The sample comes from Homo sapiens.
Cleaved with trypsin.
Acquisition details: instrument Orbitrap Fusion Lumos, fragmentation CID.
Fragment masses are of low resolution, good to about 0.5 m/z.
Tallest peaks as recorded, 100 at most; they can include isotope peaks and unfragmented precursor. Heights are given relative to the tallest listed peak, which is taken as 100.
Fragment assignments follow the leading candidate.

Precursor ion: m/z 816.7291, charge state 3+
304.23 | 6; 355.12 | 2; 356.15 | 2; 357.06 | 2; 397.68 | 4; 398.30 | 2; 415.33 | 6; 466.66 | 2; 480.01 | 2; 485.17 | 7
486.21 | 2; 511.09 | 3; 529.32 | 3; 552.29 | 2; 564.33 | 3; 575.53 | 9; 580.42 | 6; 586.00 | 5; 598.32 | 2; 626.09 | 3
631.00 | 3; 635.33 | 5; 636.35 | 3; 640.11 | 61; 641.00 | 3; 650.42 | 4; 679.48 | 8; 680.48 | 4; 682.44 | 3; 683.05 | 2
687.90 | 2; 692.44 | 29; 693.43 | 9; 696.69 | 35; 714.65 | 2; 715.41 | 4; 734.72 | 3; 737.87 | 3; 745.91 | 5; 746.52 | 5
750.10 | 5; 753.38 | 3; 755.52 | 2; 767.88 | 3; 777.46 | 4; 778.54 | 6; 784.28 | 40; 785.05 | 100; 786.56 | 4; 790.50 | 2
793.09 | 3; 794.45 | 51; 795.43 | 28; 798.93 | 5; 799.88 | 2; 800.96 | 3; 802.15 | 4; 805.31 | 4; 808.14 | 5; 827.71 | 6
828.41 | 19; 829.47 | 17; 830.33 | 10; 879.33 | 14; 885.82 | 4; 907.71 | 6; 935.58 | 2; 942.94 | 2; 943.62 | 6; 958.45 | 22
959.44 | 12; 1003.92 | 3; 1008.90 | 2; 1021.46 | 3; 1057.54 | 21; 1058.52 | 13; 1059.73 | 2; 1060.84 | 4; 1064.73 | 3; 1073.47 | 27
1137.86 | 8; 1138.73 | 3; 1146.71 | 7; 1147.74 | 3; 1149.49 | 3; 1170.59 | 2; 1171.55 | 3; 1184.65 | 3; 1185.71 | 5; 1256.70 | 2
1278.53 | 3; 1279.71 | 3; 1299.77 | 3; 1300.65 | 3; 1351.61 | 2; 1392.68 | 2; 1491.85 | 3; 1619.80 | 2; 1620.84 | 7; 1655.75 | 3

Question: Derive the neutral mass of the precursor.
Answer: 2447.165 Da, i.e. (m/z − 1.00728) × 3.

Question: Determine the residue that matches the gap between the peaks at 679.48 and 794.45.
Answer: The peaks are 114.97 apart, matching aspartate (D) with residue mass 115.03.

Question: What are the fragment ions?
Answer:
  304.23 y2 +ER
  564.33 y4 +ME
  635.33 y5 +A
  692.44 y6 +G
  829.47 y7 +H
  958.45 y8 +E
  1057.54 y9 +V
  529.32 y9++
  1170.59 y10 +I
  1299.77 y11 +E
  650.42 y11++
  580.42 b3 +[+229.1629]-VNH
  679.48 b4 +V
  794.45 b5 +D
  575.53 b8++ +PEE
  640.11 b9++ +E
  696.69 b10++ +I
  745.91 b11++ +V
  1619.80 b12 +E
  879.33 b13++ +H
  907.71 b14++ +G
  1073.47 b17++ +AME
  1137.86 b18++ +E
  777.46 b5-NH3
  680.48 b4 isotope
  693.43 y6 isotope
  795.43 b5 isotope
  830.33 y7 isotope
  959.44 y8 isotope
  1058.52 y9 isotope

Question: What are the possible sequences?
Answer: {"[+229.1629]-VNHVDPEEEIVEHGAMEER": 0.99}

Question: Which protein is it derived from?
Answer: Sperm-associated antigen 5 (SPAG5, Q96R06), residues 260 to 278.

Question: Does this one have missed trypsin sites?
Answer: No missed cleavages.

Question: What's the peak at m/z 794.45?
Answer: m/z 794.45 is labelled b5, which refers to the first 5 residues (VNHVD), charge 1+.